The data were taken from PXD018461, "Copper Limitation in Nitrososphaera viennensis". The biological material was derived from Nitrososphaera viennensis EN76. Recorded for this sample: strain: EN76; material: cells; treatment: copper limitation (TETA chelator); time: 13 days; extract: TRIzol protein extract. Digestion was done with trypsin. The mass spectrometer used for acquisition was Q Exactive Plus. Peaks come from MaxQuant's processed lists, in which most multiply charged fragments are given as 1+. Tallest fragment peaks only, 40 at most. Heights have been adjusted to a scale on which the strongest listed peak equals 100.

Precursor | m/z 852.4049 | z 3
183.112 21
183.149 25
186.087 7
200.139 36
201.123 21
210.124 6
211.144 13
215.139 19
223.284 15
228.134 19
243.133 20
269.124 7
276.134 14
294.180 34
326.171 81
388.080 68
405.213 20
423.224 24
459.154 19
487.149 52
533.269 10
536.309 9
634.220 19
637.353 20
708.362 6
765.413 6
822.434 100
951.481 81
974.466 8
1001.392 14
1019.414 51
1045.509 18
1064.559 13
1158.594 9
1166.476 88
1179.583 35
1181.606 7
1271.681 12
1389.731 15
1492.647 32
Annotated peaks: 294.18 is y2 +FK, 423.22 is y3 +E, 536.31 is y4 +I, 637.35 is y5 +T, 765.41 is y6 +Q, 822.43 is y7 +G, 951.48 is y8 +E, 1064.56 is y9 +L, 1179.58 is y10 +D, 1389.73 is y12 +PL, 388.08 is b3 +C[+39.9949]DE, 487.15 is b4 +V, 634.22 is b5 +F, 1019.41 is b8 +QKE, 1166.48 is b9 +F, 405.21 is y3-H2O, 1001.39 is b8-H2O, 459.15 is a4, 183.15 is int PL-CO, 186.09 is int GQ, 211.14 is int PL, 215.14 is int TI, 243.13 is int LE, 276.13 is int FQ, 326.17 is int PLD, 533.27 is int FQKE
Peptide: C[+39.9949]DEVFQKEFPLDLEGQTIEFK (prob. 0.70); or another sequence or form (prob. 0.30)
Observed mass: 2554.193 Da